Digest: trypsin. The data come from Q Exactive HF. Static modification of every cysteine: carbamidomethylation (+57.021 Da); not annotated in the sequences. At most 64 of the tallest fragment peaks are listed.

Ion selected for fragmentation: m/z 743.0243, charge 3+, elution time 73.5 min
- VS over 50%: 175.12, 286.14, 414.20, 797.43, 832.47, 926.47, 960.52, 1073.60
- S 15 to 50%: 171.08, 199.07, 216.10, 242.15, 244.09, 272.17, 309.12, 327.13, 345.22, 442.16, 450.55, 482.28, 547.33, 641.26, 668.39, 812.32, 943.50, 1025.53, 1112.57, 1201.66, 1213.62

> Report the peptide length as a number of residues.
21 residues long.

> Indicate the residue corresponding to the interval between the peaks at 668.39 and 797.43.
Here the gap is 129.04, a match for glutamate (E) with its residue mass of 129.04.

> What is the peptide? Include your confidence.
QSQDQAGDLATSVEESVHGIR - 0.99

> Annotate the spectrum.
175.12 is y1 +R | 345.22 is y3 +GI | 482.28 is y4 +H | 668.39 is y6 +SV | 797.43 is y7 +E | 926.47 is y8 +E | 1025.53 is y9 +V | 1112.57 is y10 +S | 1213.62 is y11 +T | 216.10 is b2 +QS | 199.07 is b2-NH3 | 327.13 is b3-NH3 | 442.16 is b4-NH3 | 641.26 is b6-NH3 | 812.32 is b8-H2O | 244.09 is internal QD | 286.14 is internal GDL

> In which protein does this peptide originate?
ABC transporter (DC432_00015, A0A2T7WXD9, Microbacterium testaceum), residues 198 to 218 (not unique: other genes encoding it, 3).